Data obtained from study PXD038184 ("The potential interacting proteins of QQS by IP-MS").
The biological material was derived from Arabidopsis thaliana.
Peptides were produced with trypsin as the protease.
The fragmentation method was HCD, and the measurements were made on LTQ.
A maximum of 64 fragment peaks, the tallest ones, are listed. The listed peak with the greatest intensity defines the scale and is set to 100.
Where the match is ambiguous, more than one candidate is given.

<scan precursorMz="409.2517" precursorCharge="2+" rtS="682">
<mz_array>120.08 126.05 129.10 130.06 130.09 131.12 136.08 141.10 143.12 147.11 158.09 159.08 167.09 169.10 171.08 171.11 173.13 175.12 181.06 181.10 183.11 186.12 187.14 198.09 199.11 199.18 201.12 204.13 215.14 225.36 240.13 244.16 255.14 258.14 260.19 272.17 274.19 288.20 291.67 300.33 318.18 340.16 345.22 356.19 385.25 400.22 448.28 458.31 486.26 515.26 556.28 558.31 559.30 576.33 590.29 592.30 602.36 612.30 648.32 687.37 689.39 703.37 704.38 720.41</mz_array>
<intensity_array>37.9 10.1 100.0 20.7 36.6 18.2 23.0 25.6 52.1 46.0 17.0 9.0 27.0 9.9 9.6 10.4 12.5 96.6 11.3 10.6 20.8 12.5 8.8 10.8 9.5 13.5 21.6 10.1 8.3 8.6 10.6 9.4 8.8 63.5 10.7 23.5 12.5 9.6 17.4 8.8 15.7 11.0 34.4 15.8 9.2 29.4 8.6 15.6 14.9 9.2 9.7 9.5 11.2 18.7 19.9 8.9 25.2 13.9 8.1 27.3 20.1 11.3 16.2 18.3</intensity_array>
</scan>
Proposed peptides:
  KGVC(pam)VLK - 0.35
  something unlisted - 0.65
Observed mass: 816.489 Da
Peaks accounted for: y1-H2O 129.10; y1 147.11; y1-NH3 130.09; y6 689.39; b2 186.12; y2 260.19; b2-NH3 169.10